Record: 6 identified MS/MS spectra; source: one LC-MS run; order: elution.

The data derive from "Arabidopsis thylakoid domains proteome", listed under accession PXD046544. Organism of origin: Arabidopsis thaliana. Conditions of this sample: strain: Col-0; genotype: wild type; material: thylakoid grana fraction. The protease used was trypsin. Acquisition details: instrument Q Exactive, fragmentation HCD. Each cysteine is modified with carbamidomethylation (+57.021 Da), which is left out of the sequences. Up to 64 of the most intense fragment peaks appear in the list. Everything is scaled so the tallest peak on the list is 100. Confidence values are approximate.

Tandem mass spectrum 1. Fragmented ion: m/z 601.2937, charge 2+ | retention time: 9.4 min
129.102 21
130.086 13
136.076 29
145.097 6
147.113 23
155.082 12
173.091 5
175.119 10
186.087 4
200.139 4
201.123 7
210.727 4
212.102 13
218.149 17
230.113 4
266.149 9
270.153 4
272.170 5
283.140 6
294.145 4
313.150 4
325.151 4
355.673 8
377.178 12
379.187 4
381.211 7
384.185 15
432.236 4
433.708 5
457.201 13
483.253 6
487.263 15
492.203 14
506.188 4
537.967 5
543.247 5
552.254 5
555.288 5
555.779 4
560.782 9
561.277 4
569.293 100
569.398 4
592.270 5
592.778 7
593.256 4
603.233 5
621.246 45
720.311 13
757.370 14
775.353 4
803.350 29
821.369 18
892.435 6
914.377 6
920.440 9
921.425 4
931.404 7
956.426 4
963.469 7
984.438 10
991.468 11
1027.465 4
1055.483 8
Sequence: RFQGM(ox)GQYAK
Certainty: 0.90
Alternative assignments: none close
Molecular formula: C52H80N16O15S
Share of listed intensity explained: 49%
Explained peaks: y1 at 147.113 | y2 at 218.149 | y3 at 381.211 | b3 at 432.236 | b7 at 821.369 | b8 at 984.438 | b9 at 1055.483 | y1-H2O at 129.102 | y1-NH3 at 130.086 | y2-H2O at 200.139 | y2-NH3 at 201.123 | b7-CH4SO at 757.370 | b7-H2O at 803.350 | b8-CH4SO at 920.440 | b9-CH4SO at 991.468 | precursor-CH4SO++ at 569.293 | precursor-NH3++ at 592.778 | Y immonium at 136.076

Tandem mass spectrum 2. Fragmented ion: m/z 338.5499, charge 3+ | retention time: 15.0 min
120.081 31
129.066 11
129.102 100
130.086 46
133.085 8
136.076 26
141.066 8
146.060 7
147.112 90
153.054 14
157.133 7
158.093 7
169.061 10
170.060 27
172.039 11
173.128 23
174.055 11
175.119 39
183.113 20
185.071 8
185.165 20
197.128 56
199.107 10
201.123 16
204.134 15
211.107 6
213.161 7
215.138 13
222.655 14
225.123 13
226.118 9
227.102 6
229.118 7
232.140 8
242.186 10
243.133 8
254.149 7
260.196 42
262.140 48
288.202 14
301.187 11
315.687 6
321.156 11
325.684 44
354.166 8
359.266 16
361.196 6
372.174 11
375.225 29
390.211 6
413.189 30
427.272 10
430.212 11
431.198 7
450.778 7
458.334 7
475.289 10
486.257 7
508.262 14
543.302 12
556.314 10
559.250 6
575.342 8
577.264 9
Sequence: LKGQEVVLK
Certainty: 0.99
Alternative assignments: none close
Molecular formula: C46H84N12O13
Share of listed intensity explained: 30%
Explained peaks: y1 at 147.112 | y2 at 260.196 | y3 at 359.266 | y4 at 458.334 | y8++ at 450.778 | b2 at 242.186 | b4 at 427.272 | b5 at 556.314 | y1-H2O at 129.102 | y1-NH3 at 130.086

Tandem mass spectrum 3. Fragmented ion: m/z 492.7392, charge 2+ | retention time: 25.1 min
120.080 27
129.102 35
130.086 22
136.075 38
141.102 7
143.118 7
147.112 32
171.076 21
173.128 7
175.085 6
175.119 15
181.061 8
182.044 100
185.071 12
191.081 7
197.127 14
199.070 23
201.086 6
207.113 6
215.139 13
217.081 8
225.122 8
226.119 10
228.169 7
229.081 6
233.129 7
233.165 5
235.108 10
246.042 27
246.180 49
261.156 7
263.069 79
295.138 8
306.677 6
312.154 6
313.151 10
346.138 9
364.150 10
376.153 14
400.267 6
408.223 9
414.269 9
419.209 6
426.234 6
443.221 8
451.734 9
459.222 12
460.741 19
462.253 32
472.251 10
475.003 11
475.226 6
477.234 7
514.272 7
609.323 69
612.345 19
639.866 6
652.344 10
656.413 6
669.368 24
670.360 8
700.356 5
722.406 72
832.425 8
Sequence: DM(ox)IFSEVK
Certainty: 0.99
Alternative assignments: none close
Molecular formula: C43H69N9O15S
Share of listed intensity explained: 49%
Explained peaks: y1 at 147.112 | y2 at 246.180 | y4 at 462.253 | y5 at 609.323 | y6 at 722.406 | b2 at 263.069 | b3 at 376.153 | y1-H2O at 129.102 | y1-NH3 at 130.086 | y2-H2O at 228.169 | b2-CH4SO at 199.070 | b3-CH4SO at 312.154 | b4-CH4SO at 459.222 | precursor-CH4SO++ at 460.741 | internal FSE-H2O at 346.138 | internal FSE at 364.150 | internal IFSE at 477.234 | F immonium at 120.080

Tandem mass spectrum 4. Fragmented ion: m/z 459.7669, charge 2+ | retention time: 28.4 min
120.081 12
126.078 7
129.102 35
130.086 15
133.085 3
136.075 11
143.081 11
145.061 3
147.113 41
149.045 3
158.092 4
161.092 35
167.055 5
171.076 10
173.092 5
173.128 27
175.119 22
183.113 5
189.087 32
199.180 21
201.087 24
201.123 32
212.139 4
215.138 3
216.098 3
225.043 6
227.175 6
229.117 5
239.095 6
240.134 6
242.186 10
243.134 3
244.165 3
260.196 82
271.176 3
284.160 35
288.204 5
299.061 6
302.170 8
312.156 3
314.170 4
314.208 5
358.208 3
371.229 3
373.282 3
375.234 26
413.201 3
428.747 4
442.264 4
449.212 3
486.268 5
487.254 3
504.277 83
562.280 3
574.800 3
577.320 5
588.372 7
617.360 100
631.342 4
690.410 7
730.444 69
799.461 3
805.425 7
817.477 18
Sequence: TSLIESIR
Certainty: 0.99
Alternative assignments: none close
Molecular formula: C39H71N11O14
Share of listed intensity explained: 61%
Explained peaks: y1 at 175.119 | y2 at 288.204 | y3 at 375.234 | y4 at 504.277 | y5 at 617.360 | y6 at 730.444 | y7 at 817.477 | b2 at 189.087 | b3 at 302.170 | y1-NH3 at 158.092 | y2-NH3 at 271.176 | y3-NH3 at 358.208 | y4-H2O at 486.268 | y4-NH3 at 487.254 | y7-H2O at 799.461 | b2-H2O at 171.076 | b3-H2O at 284.160 | a2 at 161.092 | internal SL-CO at 173.128 | internal SL-H2O at 183.113 | internal LI-CO at 199.180 | internal SL at 201.123 | internal IE-CO at 215.138 | internal LI at 227.175 | internal IE at 243.134 | internal SLI at 314.208

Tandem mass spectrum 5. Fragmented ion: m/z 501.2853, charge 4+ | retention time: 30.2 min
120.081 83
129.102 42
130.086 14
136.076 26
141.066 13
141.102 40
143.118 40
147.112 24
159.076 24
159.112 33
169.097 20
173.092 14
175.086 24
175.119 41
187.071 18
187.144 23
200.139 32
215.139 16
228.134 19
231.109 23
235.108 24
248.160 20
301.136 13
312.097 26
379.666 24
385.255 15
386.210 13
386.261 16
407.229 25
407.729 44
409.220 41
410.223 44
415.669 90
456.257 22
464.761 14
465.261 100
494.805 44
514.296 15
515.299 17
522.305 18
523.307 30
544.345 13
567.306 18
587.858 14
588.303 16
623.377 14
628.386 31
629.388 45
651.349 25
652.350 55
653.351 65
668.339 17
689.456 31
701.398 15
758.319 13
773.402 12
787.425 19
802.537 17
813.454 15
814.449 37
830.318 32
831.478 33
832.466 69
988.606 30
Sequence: ENVKNTAASVGEITLKVTK
Certainty: 0.90
Alternative assignments: none close
Molecular formula: C86H152N24O30
Share of listed intensity explained: 17%
Explained peaks: y1 at 147.112 | y2 at 248.160 | y4+++ at 159.112 | y6 at 689.456 | y7 at 802.537 | y9 at 988.606 | y9++ at 494.805 | y10++ at 544.345 | y11++ at 587.858 | y12++ at 623.377 | y1-H2O at 129.102 | y1-NH3 at 130.086 | b6-H2O at 668.339

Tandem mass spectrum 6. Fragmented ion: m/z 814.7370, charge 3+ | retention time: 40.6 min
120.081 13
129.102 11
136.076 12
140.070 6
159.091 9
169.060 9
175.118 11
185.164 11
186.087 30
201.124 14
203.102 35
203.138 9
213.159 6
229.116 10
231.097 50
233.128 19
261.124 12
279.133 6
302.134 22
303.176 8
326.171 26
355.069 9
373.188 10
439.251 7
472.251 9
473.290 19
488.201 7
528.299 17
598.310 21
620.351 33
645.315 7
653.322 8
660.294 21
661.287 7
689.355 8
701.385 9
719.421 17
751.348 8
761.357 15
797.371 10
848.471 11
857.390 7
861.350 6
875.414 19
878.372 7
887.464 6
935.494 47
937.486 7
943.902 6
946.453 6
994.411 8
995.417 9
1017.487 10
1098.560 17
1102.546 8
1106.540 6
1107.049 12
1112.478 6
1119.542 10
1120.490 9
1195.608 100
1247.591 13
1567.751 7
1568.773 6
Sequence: TEAADAKSTPFQPYSEVFGIQR
Certainty: 0.99
Alternative assignments: none close
Molecular formula: C109H164N28O36
Share of listed intensity explained: 59%
Explained peaks: y1 at 175.118 | y2 at 303.176 | y4 at 473.290 | y5 at 620.351 | y6 at 719.421 | y7 at 848.471 | y8 at 935.494 | y9 at 1098.560 | y10 at 1195.608 | y10++ at 598.310 | y20++ at 1106.540 | b2 at 231.097 | b3 at 302.134 | b5 at 488.201 | b9 at 875.414 | b11 at 1119.542 | b12 at 1247.591 | y11-H2O++ at 653.322 | b9-H2O at 857.390 | a2 at 203.102 | internal PY-CO at 233.128 | internal PY at 261.124 | internal PFQ at 373.188 | F immonium at 120.081 | Y immonium at 136.076 | y20++ isotope at 1107.049